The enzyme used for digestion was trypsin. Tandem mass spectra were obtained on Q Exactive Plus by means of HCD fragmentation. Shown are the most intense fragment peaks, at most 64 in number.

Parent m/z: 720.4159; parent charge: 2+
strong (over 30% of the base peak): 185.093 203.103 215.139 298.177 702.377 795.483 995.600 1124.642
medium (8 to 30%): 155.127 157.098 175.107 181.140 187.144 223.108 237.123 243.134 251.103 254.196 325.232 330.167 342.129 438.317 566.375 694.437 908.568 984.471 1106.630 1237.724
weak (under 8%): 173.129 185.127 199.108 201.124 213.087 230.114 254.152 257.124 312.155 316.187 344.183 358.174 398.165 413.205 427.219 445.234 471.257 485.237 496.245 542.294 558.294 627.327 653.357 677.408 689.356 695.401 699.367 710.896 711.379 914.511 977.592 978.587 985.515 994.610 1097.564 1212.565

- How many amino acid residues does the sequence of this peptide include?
  Number of residues: 13.

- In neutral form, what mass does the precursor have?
  A neutral mass of 1438.817 Da follows from (m/z − 1.00728) × 2.

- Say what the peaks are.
  y1 (155.13), y2 (254.20), y3 (325.23), y4 (438.32), y5 (566.38), y6 (694.44), y7 (795.48), y8 (908.57), y9 (995.60), y10 (1124.64), y11 (1237.72), b2 (203.10), b3 (316.19), b4 (445.23), y6-17 (677.41), y9-18 (977.59), y10-18 (1106.63), b2-18 (185.09), b3-18 (298.18), b4-18 (427.22), a2 (175.11), internal SL-28 (173.13), internal LA (185.13), internal TL-28 (187.14), internal SL (201.12), internal TL (215.14), internal TQ (230.11), internal LE (243.13), internal QQ (257.12), internal LES-18 (312.16), internal LES (330.17), internal TLE (344.18), internal TQQ (358.17), internal LTQQ (471.26), y9-18 13C (978.59)

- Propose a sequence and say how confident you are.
  #1 TTLESLTQQLAVK[Label:13C(6)15N(2)] (confidence 99%)

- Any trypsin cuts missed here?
  It has none.